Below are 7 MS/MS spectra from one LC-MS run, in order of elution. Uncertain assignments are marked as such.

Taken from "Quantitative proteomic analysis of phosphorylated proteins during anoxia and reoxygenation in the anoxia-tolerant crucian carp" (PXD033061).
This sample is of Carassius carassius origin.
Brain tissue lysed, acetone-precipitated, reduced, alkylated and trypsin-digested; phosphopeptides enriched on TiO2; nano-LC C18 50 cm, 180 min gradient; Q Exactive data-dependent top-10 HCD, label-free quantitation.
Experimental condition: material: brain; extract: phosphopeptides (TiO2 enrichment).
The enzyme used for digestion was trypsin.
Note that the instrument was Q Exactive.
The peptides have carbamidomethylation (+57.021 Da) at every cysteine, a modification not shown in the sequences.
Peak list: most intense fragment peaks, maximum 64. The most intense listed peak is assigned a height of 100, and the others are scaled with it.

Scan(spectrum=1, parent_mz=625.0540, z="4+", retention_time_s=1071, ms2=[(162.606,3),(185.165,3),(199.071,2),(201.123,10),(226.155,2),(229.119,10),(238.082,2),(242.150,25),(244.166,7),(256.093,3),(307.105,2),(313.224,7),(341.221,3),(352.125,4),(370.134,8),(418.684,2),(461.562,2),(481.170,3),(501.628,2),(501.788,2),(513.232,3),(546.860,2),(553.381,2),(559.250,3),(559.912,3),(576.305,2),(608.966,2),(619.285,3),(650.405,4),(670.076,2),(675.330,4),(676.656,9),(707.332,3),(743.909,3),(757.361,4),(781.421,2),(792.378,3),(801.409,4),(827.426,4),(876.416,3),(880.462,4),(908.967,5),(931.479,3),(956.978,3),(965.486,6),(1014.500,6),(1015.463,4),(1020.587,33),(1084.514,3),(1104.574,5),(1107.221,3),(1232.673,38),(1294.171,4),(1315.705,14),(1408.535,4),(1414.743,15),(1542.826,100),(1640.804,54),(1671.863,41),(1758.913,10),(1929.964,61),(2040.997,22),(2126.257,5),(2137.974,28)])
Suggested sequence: AGIVEGGGSEGAVT[Phospho]PDHRRPQAQK - good, 90%
Fragment assignments: 201.12 -> internal-VE-CO | 229.12 -> internal-VE | 242.15 -> b(3) | 313.22 -> a(4) | 341.22 -> b(4) | 352.13 -> internal-AVT[Phospho] | 676.66 -> y(19)+++ | 707.33 -> y(11)++ | 792.38 -> y(13)++ | 876.42 -> y(15)-H2O++ | 965.49 -> y(19)-H3PO4++ | 1020.59 -> y(8) | 1084.51 -> b(13) | 1232.67 -> y(10) | 1315.71 -> y(11)-H3PO4 | 1414.74 -> y(12)-H3PO4 | 1542.83 -> y(14)-H3PO4 | 1640.80 -> y(14) | 1671.86 -> y(15)-H3PO4 | 1758.91 -> y(16)-H3PO4 | 1929.96 -> y(19)-H3PO4

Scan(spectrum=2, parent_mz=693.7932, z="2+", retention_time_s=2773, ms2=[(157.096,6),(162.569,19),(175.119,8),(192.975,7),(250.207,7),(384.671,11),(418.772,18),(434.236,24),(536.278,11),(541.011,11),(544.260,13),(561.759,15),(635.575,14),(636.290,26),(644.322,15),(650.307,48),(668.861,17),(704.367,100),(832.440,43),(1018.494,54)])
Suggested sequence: S[Phospho]NSWQGNVTGTR - fair, 70%; SNS[Phospho]WQGNVTGTR - speculative, 20%
Fragment assignments, taking the likeliest candidate: 175.12 -> y(1) | 434.24 -> y(4) | 544.26 -> y(10)-H2O++ | 704.37 -> y(7) | 832.44 -> y(8) | 1018.49 -> y(9)

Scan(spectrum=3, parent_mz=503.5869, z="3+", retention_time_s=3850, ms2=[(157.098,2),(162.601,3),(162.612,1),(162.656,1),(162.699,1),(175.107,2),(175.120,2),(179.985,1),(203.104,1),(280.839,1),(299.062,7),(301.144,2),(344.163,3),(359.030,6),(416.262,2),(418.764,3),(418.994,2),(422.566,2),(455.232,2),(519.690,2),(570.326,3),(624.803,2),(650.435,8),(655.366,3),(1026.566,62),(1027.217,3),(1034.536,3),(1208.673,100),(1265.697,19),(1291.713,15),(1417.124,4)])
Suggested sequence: TTS[Phospho]LPERDILQR - good, 95%
Fragment assignments: 175.11 -> a(2) | 175.12 -> y(1) | 203.10 -> b(2) | 416.26 -> y(3) | 570.33 -> y(9)++ | 655.37 -> y(11)-H3PO4++ | 1026.57 -> y(8) | 1208.67 -> y(10)-H3PO4

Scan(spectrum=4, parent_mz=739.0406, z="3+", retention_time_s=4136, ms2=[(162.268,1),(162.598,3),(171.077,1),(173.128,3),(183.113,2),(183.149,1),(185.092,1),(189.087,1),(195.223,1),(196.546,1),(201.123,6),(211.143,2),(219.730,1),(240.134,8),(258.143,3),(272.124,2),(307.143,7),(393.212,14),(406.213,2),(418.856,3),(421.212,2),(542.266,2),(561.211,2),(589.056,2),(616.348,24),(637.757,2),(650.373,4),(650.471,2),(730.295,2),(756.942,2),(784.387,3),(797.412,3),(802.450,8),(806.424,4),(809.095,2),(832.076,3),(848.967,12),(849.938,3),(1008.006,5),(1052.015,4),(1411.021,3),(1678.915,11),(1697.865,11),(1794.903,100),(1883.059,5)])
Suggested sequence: LSGYPSS[Phospho]PSSPKKEVLMSIK - speculative, 25%; LSGYPSSPSS[Phospho]PKKEVLMSIK - speculative, 15%; LSGYPSSPSSPKKEVLMS[Phospho]IK - speculative, 10%
Fragment assignments, taking the likeliest candidate: 173.13 -> a(2) | 183.11 -> b(2)-H2O | 185.09 -> internal-PS | 201.12 -> b(2) | 240.13 -> b(3)-H2O | 258.14 -> b(3) | 272.12 -> internal-PSS | 393.21 -> a(4) | 421.21 -> b(4) | 797.41 -> y(14)-NH3++ | 802.45 -> y(7)-NH3 | 848.97 -> y(16)-H3PO4++ | 1008.01 -> y(18)++ | 1697.87 -> y(15) | 1794.90 -> y(16)

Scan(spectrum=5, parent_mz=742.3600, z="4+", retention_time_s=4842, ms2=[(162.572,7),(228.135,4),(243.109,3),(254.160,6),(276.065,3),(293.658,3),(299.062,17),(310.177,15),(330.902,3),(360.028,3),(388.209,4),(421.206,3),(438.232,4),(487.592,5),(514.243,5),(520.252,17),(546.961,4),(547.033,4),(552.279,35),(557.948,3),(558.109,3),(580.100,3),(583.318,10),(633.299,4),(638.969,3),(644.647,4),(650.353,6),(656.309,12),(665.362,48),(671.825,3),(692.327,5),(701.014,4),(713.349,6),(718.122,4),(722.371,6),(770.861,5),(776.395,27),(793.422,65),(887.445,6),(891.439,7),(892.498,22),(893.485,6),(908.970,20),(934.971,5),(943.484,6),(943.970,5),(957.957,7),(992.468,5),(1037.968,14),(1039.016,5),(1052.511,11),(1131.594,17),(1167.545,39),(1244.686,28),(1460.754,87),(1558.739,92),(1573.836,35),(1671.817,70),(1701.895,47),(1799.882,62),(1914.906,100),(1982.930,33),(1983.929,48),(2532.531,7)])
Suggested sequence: RPTVES[Phospho]HRVSITDLQDCVQLNQYK - tentative, 55%; RPTVESHRVS[Phospho]ITDLQDCVQLNQYK - speculative, 35%
Fragment assignments, taking the likeliest candidate: 228.14 -> internal-VQ | 243.11 -> internal-NQ | 254.16 -> b(2) | 276.07 -> internal-DC | 310.18 -> y(2) | 421.21 -> y(3)-NH3 | 438.23 -> y(3) | 520.25 -> b(13)+++ | 552.28 -> y(4) | 557.95 -> b(14)+++ | 583.32 -> b(5) | 638.97 -> b(16)+++ | 665.36 -> y(5) | 671.83 -> b(11)++ | 692.33 -> b(17)+++ | 713.35 -> b(12)-H2O++ | 722.37 -> b(12)++ | 770.86 -> b(13)-H2O++ | 776.40 -> y(6)-NH3 | 793.42 -> y(6) | 891.44 -> b(15)-H2O++ | 892.50 -> y(7) | 908.97 -> b(16)-H3PO4++ | 957.96 -> b(16)++ | 1037.97 -> b(17)++ | 1052.51 -> y(8) | 1131.59 -> b(10)-H3PO4 | 1167.55 -> y(9) | 1244.69 -> b(11)-H3PO4 | 1460.75 -> b(13)-H3PO4 | 1558.74 -> b(13) | 1573.84 -> b(14)-H3PO4 | 1671.82 -> b(14) | 1701.90 -> b(15)-H3PO4 | 1799.88 -> b(15) | 1914.91 -> b(16)

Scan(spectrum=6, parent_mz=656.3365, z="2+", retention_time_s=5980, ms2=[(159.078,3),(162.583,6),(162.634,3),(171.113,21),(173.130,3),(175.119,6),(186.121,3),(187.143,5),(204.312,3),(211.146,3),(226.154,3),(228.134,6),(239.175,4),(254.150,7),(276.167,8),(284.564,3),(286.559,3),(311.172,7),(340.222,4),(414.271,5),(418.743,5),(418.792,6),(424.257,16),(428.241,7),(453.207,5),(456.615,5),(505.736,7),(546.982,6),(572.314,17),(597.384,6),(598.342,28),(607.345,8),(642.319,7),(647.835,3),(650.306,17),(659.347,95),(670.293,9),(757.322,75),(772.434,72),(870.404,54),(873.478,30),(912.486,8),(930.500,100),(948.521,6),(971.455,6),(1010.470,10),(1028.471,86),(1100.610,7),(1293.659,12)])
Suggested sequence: LGLGTLSNS[Phospho]LTR - good, 95%; LGLGTLSNSLT[Phospho]R - speculative, 5%
Fragment assignments, taking the likeliest candidate: 159.08 -> internal-GT | 171.11 -> b(2) | 175.12 -> y(1) | 228.13 -> internal-GLG | 276.17 -> y(2) | 424.26 -> b(5)-H2O | 505.74 -> y(9)-H2O++ | 572.31 -> y(5)-H3PO4 | 607.35 -> parent-H3PO4++ | 659.35 -> y(6)-H3PO4 | 670.29 -> y(5) | 757.32 -> y(6) | 772.43 -> y(7)-H3PO4 | 870.40 -> y(7) | 873.48 -> y(8)-H3PO4 | 930.50 -> y(9)-H3PO4 | 971.46 -> y(8) | 1010.47 -> y(9)-H2O | 1028.47 -> y(9) | 1100.61 -> y(11)-H3PO4

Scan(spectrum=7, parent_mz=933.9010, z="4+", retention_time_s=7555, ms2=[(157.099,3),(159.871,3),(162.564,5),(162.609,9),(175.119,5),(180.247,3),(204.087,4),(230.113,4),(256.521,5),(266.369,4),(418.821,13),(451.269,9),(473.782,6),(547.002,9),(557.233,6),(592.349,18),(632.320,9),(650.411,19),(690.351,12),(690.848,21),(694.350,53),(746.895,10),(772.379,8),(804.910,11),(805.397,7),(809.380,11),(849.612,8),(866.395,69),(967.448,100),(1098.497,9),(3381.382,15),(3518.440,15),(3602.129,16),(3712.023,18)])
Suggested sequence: HKLNVPETMTEVLDVS[Phospho]DEEGDDTMTGDGGEYLR - fair, 75%; HKLNVPETMTEVLDVSDEEGDDT[Phospho]MTGDGGEYLR - speculative, 15%
Fragment assignments, taking the likeliest candidate: 175.12 -> y(1) | 451.27 -> y(3) | 592.35 -> b(5) | 690.35 -> b(12)++ | 694.35 -> y(6) | 746.90 -> b(13)++ | 809.38 -> y(7) | 866.40 -> y(8) | 967.45 -> y(9) | 1098.50 -> y(10)